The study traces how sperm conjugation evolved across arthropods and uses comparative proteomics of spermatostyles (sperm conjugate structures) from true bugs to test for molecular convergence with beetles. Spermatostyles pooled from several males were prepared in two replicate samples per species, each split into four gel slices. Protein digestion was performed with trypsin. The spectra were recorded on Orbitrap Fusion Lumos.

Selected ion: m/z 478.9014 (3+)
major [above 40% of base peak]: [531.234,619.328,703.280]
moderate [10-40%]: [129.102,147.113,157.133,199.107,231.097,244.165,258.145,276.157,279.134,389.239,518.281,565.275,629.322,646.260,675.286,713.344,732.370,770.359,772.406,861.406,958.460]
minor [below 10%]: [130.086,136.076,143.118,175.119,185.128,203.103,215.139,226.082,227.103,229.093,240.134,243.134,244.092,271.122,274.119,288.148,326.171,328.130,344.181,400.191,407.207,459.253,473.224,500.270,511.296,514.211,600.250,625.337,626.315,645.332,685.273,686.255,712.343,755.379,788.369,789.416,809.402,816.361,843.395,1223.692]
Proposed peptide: MRQDN[Deamidated]GITEIEK
P(correct): 0.99
Share of listed intensity explained: 63%
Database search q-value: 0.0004
Protein: Glutamine synthetase (g.12758, A0A1B6FKB6)
Residues the ladder does not order: M1-R2, Q3-D4
Fragment ions: 703.280 b6, 619.328 y5, 531.234 b4, 772.406 y7-17, 565.275 y10-18^2, 646.260 b5, 389.239 y3, 231.097 int TE, 276.157 y2, 258.145 y2-18, 518.281 y4, 147.113 y1, 129.102 y1-18, 675.286 a6, 788.369 a7, 271.122 b2-17, 816.361 b7, 344.181 int ITE, 203.103 int TE-28, 130.086 y1-17, 686.255 b6-17, 500.270 y4-18, 244.092 int QD, 514.211 b4-17, 288.148 b2, 215.139 int IT, 685.273 b6-18, 473.224 p-17^3, 400.191 int RQD, 243.134 int EI, 326.171 int ITE-18